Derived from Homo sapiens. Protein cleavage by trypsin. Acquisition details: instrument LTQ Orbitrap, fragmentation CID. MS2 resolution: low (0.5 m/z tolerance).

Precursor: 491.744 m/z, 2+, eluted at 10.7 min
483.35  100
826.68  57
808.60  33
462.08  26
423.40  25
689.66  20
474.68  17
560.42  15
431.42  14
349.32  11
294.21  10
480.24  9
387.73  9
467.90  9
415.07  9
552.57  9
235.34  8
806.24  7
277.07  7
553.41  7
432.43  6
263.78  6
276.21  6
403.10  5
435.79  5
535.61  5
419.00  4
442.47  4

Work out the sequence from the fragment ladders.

The precursor, m/z 491.744 with charge state 2+, has neutral mass 981.473 Da.

y series, C-terminal end first, starting from the mass of water plus a proton (19.018):
y(n) 431.42: +412.40 = a gap that this step does not resolve
y(n) 560.42: +129.00 = E
y(n) 689.66: +129.24 = E
y(n) 826.68: +137.02 = H
Whole peptide (MH+) minus the last y ion: 155.80 = R

b series, N-terminal residue first, counted from a proton (1.007):
b2 294.21: +293.20 = a gap (could be H + R, in either order)
b3 423.40: +129.19 = E
b4 552.57: +129.17 = E
b6 808.60: +256.03 = a gap consistent with K/Q + K/Q
Gap from the last b ion to MH+ - H2O: 155.87 = R

That gives RHEE<256.03>R; these steps do not settle the rest.

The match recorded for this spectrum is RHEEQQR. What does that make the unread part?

QQ accounts for the 256.03 gap (calc. 256.117).
The whole peptide comes to 981.474 Da, against 981.473 measured.

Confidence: 99%
Annotated peaks: {"y(3)": 431.42, "y(4)": 560.42, "y(5)": 689.66, "y(6)": 826.68, "b(2)": 294.21, "b(3)": 423.40, "b(4)": 552.57, "b(6)": 808.60, "b(2)-H2O": 276.21, "b(4)-NH3": 535.61}